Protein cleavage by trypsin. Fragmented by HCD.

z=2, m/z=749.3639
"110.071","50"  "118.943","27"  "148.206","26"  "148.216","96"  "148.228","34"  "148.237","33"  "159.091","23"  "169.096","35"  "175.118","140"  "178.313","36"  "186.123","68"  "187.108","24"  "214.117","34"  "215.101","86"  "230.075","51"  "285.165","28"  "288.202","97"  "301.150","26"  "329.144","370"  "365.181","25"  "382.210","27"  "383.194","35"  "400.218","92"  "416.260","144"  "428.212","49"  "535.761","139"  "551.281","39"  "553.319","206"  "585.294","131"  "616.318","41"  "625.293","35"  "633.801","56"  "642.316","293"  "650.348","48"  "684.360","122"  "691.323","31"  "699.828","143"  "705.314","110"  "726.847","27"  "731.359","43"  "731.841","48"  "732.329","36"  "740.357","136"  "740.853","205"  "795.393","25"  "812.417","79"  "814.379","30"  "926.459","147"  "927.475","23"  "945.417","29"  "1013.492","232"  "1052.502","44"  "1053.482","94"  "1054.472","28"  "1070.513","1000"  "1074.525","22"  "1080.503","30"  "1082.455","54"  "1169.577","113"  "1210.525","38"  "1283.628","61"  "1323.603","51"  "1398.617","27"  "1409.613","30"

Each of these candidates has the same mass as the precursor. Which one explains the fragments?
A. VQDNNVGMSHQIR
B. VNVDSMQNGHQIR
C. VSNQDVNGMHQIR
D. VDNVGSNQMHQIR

Candidate D.

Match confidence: secure
Marked peaks: 1070.513 is y(9), 329.144 is b(3), 642.316 is y(11)++, 1013.492 is y(8), 553.319 is y(4), 740.853 is prec-NH3++, 926.459 is y(7), 416.260 is y(3), 699.828 is y(12)++, 175.118 is y(1), 535.761 is y(9)++, 740.357 is prec-H2O++, 585.294 is y(10)++, 684.360 is y(5), 1169.577 is y(10), 288.202 is y(2), 1053.482 is y(9)-NH3, 400.218 is a(4), 215.101 is b(2), 812.417 is y(6), 186.123 is NV-CO internal, 1283.628 is y(11), 633.801 is y(11)-NH3++, 1082.455 is b(10), 1323.603 is b(12), 230.075 is DN internal, 110.071 is immonium H, 428.212 is b(4), 1052.502 is y(9)-H2O, 1210.525 is b(11), 214.117 is NV internal, 691.323 is y(12)-NH3++, 1054.472 is a(10), 301.150 is a(3), 795.393 is y(6)-NH3, 187.108 is a(2)